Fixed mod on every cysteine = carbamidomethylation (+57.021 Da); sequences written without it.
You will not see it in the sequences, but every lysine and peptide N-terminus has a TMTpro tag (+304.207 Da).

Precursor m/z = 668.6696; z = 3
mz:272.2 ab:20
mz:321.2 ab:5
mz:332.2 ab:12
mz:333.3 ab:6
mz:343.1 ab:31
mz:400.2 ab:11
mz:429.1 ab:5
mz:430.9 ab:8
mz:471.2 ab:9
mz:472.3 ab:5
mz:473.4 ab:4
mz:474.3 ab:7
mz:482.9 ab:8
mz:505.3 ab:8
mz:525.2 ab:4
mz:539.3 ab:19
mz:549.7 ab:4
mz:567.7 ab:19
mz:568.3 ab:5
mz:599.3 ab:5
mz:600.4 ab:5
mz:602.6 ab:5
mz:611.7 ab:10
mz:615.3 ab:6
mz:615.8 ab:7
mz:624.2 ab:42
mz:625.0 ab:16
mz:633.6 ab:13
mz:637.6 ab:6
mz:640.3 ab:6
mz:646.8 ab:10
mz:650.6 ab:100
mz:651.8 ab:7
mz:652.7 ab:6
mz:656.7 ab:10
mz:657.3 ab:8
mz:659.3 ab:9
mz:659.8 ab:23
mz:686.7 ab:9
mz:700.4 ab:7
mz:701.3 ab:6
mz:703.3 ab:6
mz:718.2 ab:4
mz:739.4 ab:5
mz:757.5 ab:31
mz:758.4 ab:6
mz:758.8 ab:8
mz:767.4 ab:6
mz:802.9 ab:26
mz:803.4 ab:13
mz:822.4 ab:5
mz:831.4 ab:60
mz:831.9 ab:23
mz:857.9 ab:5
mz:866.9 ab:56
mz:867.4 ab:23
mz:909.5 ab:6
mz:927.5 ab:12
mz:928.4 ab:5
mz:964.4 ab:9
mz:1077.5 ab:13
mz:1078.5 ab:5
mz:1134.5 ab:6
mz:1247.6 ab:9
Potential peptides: {"DEDAGDGIGIGTQAGAPR": "99%"}
Modifications: only the fixed ones
Formula: C76[13C]7H135N23[15N]2O32
Precursor mass error: -0.5 ppm
Bond coverage: 10 of 17
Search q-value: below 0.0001
Measured neutral mass: 2002.987 Da
Order not shown by the fragments: D1-G7, P17-R18
Annotation: y2 = 272.2, y3 = 343.1, y4 = 400.2, y5 = 471.2, b8^2 = 539.3, b9^2 = 567.7, y6 = 599.3, b10-18^2 = 615.3, b10^2 = 624.2, y7 = 700.4, b12^2 = 703.3, y8-18 = 739.4, y8 = 757.5, b13^2 = 767.4, b14^2 = 802.9, b15-18^2 = 822.4, b15^2 = 831.4, b16-18^2 = 857.9, b16^2 = 866.9, y10-18 = 909.5, y10 = 927.5, y10 isotope = 928.4, b7 = 964.4, b8 = 1077.5, b8 isotope = 1078.5, b9 = 1134.5, b10 = 1247.6

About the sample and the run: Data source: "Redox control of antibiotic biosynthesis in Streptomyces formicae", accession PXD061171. Organism: Streptomyces formicae. Recorded for this sample: material: whole-cell biomass; medium: SFM agar; time: 5 days growth. Digested with trypsin. Fragmentation: CID; instrument: Orbitrap Eclipse. Fragment masses are of low resolution, good to about 0.5 m/z.